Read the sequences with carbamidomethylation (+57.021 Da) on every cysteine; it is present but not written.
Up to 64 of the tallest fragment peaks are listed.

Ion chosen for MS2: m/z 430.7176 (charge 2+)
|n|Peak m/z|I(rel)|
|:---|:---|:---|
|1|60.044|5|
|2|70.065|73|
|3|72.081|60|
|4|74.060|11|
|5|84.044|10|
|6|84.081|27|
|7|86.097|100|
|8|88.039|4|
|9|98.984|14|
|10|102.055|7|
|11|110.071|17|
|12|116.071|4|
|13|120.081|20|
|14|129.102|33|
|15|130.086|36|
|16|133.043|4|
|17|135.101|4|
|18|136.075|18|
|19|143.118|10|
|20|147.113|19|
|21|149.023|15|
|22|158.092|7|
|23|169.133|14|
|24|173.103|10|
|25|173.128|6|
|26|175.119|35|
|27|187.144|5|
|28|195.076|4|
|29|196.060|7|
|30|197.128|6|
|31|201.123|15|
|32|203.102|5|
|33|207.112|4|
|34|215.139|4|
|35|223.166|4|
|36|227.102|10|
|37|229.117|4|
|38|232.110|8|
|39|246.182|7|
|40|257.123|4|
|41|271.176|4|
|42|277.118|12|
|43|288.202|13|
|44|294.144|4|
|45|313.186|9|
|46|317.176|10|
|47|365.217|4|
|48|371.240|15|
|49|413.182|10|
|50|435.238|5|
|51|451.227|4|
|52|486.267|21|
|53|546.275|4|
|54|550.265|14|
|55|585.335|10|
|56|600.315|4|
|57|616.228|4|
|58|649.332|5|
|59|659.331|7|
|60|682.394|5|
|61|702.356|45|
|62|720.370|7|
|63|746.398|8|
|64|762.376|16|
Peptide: NPVDM(ox)LR - 99%
Mods: oxidation on M5 | Monoisotopic mass: 859.4222 Da | Cleavages seen: 5 of 6 | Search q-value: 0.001 | Taxon: Schistosoma mansoni | Neutral mass: 859.421 Da
Peak labels:
  70.07 immonium P
  72.08 immonium V
  86.10 immonium L/I
  88.04 immonium D
  158.09 y1-NH3
  175.12 y1
  195.08 b2-NH3
  271.18 y2-NH3
  288.20 y2
  294.14 b3-NH3
  371.24 y3-CH4SO
  435.24 y3
  486.27 y4-CH4SO
  550.27 y4
  585.34 y5-CH4SO
  649.33 y5

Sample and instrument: Species: Schistosoma mansoni. Proteolytic enzyme: trypsin.